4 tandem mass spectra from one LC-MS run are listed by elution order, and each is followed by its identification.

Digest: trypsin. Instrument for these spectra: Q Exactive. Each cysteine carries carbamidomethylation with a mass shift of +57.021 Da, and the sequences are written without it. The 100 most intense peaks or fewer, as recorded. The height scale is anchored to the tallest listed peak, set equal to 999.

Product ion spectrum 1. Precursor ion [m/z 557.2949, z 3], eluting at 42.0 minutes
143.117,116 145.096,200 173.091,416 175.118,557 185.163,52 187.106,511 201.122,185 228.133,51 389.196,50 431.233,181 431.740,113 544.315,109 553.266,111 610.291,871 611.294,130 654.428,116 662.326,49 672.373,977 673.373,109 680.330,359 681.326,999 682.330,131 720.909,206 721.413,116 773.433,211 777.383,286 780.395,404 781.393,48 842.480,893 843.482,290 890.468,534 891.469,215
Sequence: GTLHVGDPIVAGSAYGR - probable
Mods: none
Theoretical neutral mass: 1668.8584 Da
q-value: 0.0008
What each peak is:
175.118 y1
553.266 y5
610.291 y6
681.326 y7
780.395 y8
680.330 b7
777.383 b8
389.196 b8^2+
890.468 b9
662.326 b7-H2O
228.133 internal VAG
611.294 y6 M+1
682.330 y7 M+1
781.393 y8 M+1
891.469 b9 M+1

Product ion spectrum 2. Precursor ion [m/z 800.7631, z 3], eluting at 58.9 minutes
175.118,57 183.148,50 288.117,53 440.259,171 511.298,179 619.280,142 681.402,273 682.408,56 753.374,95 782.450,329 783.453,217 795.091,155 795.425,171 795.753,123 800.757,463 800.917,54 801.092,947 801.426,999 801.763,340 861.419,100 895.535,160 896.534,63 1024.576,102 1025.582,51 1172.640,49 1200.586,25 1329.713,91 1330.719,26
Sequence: EFARDNKPLGTFELTGIAPAPR - probable
Mods: none
Theoretical neutral mass: 2399.2597 Da
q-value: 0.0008
What each peak is:
175.118 y1
440.259 y4
511.298 y5
681.402 y7
782.450 y8
895.535 y9
1024.576 y10
1329.713 y13
619.280 b5
861.419 b7
753.374 b13^2+
800.757 prec^3+
682.408 y7 M+1
783.453 y8 M+1
801.092 prec^3+ M+1
801.426 prec^3+ M+2
801.763 prec^3+ M+3
896.534 y9 M+1
1025.582 y10 M+1
1330.719 y13 M+1

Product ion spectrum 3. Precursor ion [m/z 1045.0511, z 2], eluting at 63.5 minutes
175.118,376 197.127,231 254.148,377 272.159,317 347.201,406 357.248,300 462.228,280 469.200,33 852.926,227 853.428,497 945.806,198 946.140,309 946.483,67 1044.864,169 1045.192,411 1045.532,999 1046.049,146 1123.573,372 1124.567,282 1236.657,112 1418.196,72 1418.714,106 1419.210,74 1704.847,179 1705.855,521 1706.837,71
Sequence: ITGLPENQIFGSGTVLDTAR - probable
Mods: none
Theoretical neutral mass: 2088.0851 Da
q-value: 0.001
What each peak is:
175.118 y1
347.201 y3
462.228 y4
1123.573 y11
1236.657 y12
1704.847 y16
852.926 y16^2+
272.159 b3
853.428 b8
197.127 b2-H2O
254.148 b3-H2O
469.200 internal PENQ
1124.567 y11 M+1

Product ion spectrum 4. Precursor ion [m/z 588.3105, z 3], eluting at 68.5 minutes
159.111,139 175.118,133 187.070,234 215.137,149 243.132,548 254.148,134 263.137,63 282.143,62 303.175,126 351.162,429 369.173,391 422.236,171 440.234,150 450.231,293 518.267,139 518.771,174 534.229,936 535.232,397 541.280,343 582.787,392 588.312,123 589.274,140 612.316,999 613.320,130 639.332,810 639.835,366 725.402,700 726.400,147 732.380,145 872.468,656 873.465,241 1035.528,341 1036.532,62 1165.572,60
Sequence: EGLSVLEYFIATHGAR - confident
Mods: none
Theoretical neutral mass: 1761.9050 Da
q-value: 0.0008
What each peak is:
175.118 y1
303.175 y3
440.234 y4
541.280 y5
612.316 y6
725.402 y7
872.468 y8
1035.528 y9
518.267 y9^2+
582.787 y10^2+
639.332 y11^2+
732.380 y13^2+
187.070 b2
282.143 b3-H2O
369.173 b4-H2O
215.137 internal LE-CO
243.132 internal LE
518.771 y9^2+ M+1
613.320 y6 M+1
639.835 y11^2+ M+1
726.400 y7 M+1
873.465 y8 M+1
1036.532 y9 M+1